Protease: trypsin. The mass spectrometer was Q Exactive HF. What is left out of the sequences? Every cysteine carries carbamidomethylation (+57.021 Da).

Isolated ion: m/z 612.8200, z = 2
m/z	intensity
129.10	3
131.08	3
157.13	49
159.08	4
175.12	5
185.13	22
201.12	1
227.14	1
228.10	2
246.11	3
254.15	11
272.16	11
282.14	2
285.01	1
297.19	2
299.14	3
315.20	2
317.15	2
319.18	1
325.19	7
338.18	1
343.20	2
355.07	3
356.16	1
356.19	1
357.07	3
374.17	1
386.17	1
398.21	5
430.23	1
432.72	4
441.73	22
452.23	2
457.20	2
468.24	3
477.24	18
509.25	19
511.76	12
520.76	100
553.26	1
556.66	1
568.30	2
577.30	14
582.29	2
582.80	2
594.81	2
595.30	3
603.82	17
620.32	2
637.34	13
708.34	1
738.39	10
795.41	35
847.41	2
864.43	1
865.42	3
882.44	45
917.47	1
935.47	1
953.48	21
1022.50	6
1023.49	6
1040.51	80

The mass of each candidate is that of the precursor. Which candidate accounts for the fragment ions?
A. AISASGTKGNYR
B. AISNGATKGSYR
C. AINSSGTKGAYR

The answer is A, AISASGTKGNYR. Matched fragment ions of the b and y series: 19 for A, 10 for B and 6 for C.

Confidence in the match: 99%
Annotated peaks:
175.12,y1
338.18,y2
452.23,y3
509.25,y4
637.34,y5
738.39,y6
795.41,y7
398.21,y7++
882.44,y8
441.73,y8++
953.48,y9
477.24,y9++
1040.51,y10
520.76,y10++
577.30,y11++
185.13,b2
272.16,b3
343.20,b4
430.23,b5
620.32,y5-NH3
864.43,y8-H2O
865.42,y8-NH3
432.72,y8-H2O++
935.47,y9-H2O
468.24,y9-H2O++
1022.50,y10-H2O
1023.49,y10-NH3
511.76,y10-H2O++
568.30,y11-H2O++
254.15,b3-H2O
325.19,b4-H2O
157.13,a2
315.20,a4
603.82,p-H2O++
131.08,int(SA-CO)
159.08,int(SA)
201.12,int(IS)
228.10,int(SAS-H2O)
246.11,int(SAS)
317.15,int(ASGT)